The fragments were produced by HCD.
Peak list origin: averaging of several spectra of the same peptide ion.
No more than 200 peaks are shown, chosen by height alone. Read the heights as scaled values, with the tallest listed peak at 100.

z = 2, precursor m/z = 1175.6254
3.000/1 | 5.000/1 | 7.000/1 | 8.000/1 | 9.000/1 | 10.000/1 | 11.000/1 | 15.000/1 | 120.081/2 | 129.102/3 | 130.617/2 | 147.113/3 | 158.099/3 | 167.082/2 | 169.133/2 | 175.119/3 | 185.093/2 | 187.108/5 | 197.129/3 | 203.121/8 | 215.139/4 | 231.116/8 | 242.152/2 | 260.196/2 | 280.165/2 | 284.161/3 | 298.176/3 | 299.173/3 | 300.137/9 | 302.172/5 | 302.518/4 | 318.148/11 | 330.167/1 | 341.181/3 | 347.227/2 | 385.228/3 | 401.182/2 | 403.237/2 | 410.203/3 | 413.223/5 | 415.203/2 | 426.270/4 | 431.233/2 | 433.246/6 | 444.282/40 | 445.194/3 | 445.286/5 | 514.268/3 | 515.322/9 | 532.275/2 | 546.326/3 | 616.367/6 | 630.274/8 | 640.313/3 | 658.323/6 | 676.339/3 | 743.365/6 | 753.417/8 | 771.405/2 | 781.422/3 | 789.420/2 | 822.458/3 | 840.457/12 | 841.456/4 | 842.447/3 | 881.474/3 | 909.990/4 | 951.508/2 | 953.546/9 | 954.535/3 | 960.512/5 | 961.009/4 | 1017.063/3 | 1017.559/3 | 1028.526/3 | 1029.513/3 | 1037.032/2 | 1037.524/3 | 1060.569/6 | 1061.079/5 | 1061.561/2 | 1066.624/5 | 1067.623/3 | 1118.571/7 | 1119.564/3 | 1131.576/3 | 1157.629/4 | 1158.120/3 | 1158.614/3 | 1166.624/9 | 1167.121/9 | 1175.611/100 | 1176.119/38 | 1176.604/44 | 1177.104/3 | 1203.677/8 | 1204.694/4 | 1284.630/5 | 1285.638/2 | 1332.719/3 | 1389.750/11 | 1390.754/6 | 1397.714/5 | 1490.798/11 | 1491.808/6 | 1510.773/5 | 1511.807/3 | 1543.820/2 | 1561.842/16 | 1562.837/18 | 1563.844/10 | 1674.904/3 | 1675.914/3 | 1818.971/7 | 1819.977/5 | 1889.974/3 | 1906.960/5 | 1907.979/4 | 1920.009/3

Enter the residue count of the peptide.
It has 23 residues.

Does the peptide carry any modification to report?
No reportable modification.

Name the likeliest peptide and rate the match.
1. MVSLTGSIATGEHIISHTAPSIK (very high)

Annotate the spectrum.
147.113 y(1) | 260.196 y(2) | 347.227 y(3) | 444.282 y(4) | 515.322 y(5) | 616.367 y(6) | 753.417 y(7) | 840.457 y(8) | 953.546 y(9) | 1066.624 y(10) | 1203.677 y(11) | 1332.719 y(12) | 1389.750 y(13) | 1490.798 y(14) | 1561.842 y(15) | 781.422 y(15) 2+ | 1674.904 y(16) | 881.474 y(17) 2+ | 1818.971 y(18) | 909.990 y(18) 2+ | 1920.009 y(19) | 960.512 y(19) 2+ | 1017.063 y(20) 2+ | 1060.569 y(21) 2+ | 231.116 b(2) | 318.148 b(3) | 431.233 b(4) | 532.275 b(5) | 676.339 b(7) | 789.420 b(8) | 1284.630 b(13) | 1397.714 b(14) | 1510.773 b(15) | 1906.960 b(19) | 129.102 y(1)-H2O | 426.270 y(4)-H2O | 822.458 y(8)-H2O | 1543.820 y(15)-H2O | 951.508 y(19)-H2O 2+ | 300.137 b(3)-H2O | 413.223 b(4)-H2O | 514.268 b(5)-H2O | 658.323 b(7)-H2O | 771.405 b(8)-H2O | 842.447 b(9)-H2O | 1037.032 b(21)-H2O 2+ | 203.121 a(2) | 403.237 a(4) | 1166.624 p-H2O 2+ | 1175.611 p 2+ | 167.082 internal PS-H2O | 185.093 internal PS | 187.108 internal VS | 197.129 internal LT-H2O | 215.139 internal LT | 280.165 internal PSI-H2O | 284.161 internal SLT-H2O | 298.176 internal PSI | 302.172 internal SLT | 445.286 y(4) iso1 | 841.456 y(8) iso1 | 954.535 y(9) iso1 | 961.009 y(19) 2+ iso1 | 1017.559 y(20) 2+ iso1 | 1037.524 b(21)-H2O 2+ iso1 | 1061.079 y(21) 2+ iso1 | 1067.623 y(10) iso1 | 1167.121 p-H2O 2+ iso1 | 1176.119 p 2+ iso1 | 1176.604 p 2+ iso2 | 1177.104 p 2+ iso3 | 1204.694 y(11) iso1 | 1285.638 b(13) iso1 | 1390.754 y(13) iso1 | 1491.808 y(14) iso1 | 1562.837 y(15) iso1 | 1563.844 y(15) iso2 | 1675.914 y(16) iso1 | 1819.977 y(18) iso1 | 1907.979 b(19) iso1

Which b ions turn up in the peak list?
b2, b3, b4, b5, b7, b8, b13, b14, b15 and b19.

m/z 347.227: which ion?
The peak at m/z 347.227 is assigned to y(3), which represents the last 3 residues (SIK), charge 1+.